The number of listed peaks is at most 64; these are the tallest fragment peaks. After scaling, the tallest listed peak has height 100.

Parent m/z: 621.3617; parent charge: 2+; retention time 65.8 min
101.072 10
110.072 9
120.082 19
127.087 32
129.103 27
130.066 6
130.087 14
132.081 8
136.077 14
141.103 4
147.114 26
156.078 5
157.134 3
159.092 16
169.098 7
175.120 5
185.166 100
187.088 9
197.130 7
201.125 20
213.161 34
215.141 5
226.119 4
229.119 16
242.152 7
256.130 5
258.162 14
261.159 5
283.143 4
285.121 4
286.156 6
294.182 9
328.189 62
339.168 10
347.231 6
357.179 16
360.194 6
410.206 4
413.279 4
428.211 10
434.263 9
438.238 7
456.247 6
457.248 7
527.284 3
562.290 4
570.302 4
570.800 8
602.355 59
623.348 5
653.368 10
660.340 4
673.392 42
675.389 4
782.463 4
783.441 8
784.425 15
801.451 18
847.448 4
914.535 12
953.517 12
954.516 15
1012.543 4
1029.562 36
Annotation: y(1) at 147.11 | y(3) at 347.23 | y(4) at 434.26 | y(6) at 602.36 | y(7) at 673.39 | y(8) at 801.45 | y(9) at 914.54 | y(10) at 1029.56 | b(2) at 213.16 | b(3) at 328.19 | y(1)-18 at 129.10 | y(1)-17 at 130.09 | y(8)-18 at 783.44 | y(8)-17 at 784.43 | y(10)-17 at 1012.54 | b(6)-17 at 623.35 | a(2) at 185.17 | int(AP-28) at 141.10 | int(AP) at 169.10 | int(TV) at 201.13 | int(ID) at 229.12 | int(LQ) at 242.15 | int(PAS) at 256.13 | int(DLQ) at 357.18 | int(PASTV) at 456.25 | immonium Q at 101.07
Top hit: VIDLQAPASTVK (confidence 0.99)
Modified residues: none
Elemental formula: C55H96N14O18
Calculated monoisotopic mass: 1240.7027 Da
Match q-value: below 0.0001
Species: Candida albicans

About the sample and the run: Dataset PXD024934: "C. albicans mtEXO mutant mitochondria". Sample organism: Candida albicans. Sample conditions: material: isolated mitochondria; extract: FASP trypsin digest. Digestion: trypsin. Precursors were fragmented using HCD; instrument: LTQ Orbitrap Elite.